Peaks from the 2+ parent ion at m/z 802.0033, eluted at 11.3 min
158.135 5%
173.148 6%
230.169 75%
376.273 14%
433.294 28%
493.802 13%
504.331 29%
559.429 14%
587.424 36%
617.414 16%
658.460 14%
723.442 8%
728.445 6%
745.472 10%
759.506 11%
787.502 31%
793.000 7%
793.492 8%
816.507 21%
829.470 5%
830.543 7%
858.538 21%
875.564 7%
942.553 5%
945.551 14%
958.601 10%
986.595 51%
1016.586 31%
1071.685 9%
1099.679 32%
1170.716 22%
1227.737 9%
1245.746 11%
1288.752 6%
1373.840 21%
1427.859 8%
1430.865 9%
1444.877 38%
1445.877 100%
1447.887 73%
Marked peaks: cleaved tag 230.169; b5 986.595; b1 587.424; b6 1099.679; y8 1016.586; b3 787.502; y3 504.331; y2 433.294; b7 1170.716; y6 816.507; b4 858.538; y4 617.414; a1 559.429; b2 658.460; y7 945.551; y1 376.273; b5²⁺ 493.802; a3 759.506; a5 958.601; y5 745.472; b8 1227.737; a6 1071.685; prec-NH3²⁺ 793.492; a4 830.543; prec-H2O²⁺ 793.000; y5-NH3 728.445
Assignment: (tmt)-K(tmt)AEAQIAGK(tmt) (99%)
PTMs: a TMT 6/10/11-plex tag on the N-terminus, a TMT 6/10/11-plex tag on K1 and a TMT 6/10/11-plex tag on K9 | Formula: C63[13C]12H130N15[15N]3O19 | Theoretical neutral mass: 1602.0073 Da | Precursor error: -9.5 ppm | Share of listed intensity explained: 64% | Cleavages seen: 8 of 8 | Measured neutral mass: 1601.992 Da | Residues the ladder does not order: none

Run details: Proteins were digested with trypsin. Precursor fragmentation: HCD.